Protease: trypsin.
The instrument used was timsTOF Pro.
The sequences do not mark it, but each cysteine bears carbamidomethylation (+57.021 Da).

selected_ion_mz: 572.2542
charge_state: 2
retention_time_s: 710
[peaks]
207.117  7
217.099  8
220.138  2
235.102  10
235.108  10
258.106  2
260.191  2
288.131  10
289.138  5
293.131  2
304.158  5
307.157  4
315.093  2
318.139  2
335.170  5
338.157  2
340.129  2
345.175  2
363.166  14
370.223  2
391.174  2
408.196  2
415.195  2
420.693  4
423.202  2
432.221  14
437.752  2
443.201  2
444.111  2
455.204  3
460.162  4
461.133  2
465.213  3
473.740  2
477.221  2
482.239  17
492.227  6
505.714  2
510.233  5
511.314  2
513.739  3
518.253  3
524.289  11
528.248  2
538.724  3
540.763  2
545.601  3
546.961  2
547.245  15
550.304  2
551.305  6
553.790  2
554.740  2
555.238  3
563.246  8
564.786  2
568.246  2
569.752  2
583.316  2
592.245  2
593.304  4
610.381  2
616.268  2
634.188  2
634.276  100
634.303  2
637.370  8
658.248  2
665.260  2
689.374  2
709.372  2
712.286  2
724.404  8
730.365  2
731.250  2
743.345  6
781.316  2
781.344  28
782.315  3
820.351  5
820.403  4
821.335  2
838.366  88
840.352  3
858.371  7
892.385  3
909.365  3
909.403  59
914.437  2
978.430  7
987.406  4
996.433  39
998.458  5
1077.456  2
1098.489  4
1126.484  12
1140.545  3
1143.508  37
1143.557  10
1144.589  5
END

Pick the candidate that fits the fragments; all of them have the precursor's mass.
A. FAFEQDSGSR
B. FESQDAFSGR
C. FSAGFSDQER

C = FSAGFSDQER. Matched b and y fragment ions: 1 for A, 1 for B and 15 for C.

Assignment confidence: 0.99
Peak labels:
y2+: 304.158
y3+: 432.221
y4+: 547.245
y5+: 634.276
y6+: 781.344
y6++: 391.174
y7+: 838.366
y8+: 909.403
y8++: 455.204
y9+: 996.433
b2+: 235.108
b4+: 363.166
b5+: 510.233
b7+: 712.286
b8+: 840.352
y3-NH3+: 415.195
y5-H2O+: 616.268
y7-H2O+: 820.351
y7-NH3+: 821.335
y8-NH3+: 892.385
y9-H2O+: 978.430
b2-H2O+: 217.099
b3-H2O+: 288.131
b5-H2O+: 492.227
a4+: 335.170
a5+: 482.239
precursor-H2O++: 563.246
precursor+: 1143.508
int(QE): 258.106
Likely co-fragmented peptide: VRNPGLSMDCADHLK [z=3] - b5+ 524.289, y5+ 583.316, b7+ 724.404, y6+ 743.345, y7+ 858.371